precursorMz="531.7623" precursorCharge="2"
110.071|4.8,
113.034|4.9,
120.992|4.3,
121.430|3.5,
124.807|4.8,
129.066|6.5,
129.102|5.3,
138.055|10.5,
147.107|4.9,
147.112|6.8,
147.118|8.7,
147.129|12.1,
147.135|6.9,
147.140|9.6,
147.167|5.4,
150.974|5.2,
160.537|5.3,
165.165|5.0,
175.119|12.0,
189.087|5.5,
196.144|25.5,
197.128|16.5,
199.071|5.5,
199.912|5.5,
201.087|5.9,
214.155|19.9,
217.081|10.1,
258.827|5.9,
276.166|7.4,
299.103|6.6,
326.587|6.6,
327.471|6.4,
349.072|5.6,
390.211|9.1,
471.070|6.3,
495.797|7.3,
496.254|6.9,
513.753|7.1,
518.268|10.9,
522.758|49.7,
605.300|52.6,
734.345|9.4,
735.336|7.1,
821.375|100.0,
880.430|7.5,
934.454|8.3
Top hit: QISESQNTR
Assignment confidence: high
Mods: none | Monoisotopic mass: 1061.5102 Da | Matched intensity: 55% | Source protein: GTPase Der (der, P64062) | Location: 345-353 | Taxon: Streptococcus pneumoniae | Residues whose order the peaks leave open: none
Assignments: y1 = 175.119, internal SE-CO = 189.087, internal SE-H2O = 199.071, a2 = 214.155, internal SE = 217.081, y2 = 276.166, y3 = 390.211, y4 = 518.268, precursor-H2O^2+ = 522.758, y5 = 605.300, y6 = 734.345, y7 = 821.375, y8 = 934.454

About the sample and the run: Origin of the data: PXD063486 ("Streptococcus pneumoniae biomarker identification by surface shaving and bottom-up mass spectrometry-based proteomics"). This sample is of Streptococcus pneumoniae origin. Experimental condition: strain: CCUG 17113; material: intact cells (surface-shaved peptides); medium: Columbia agar with 5% horse blood; time: 18 h (stationary phase); extract: trypsin surface shaving; method: Orbitrap Fusion Lumos, DDA. The peptides come from proteins digested with trypsin.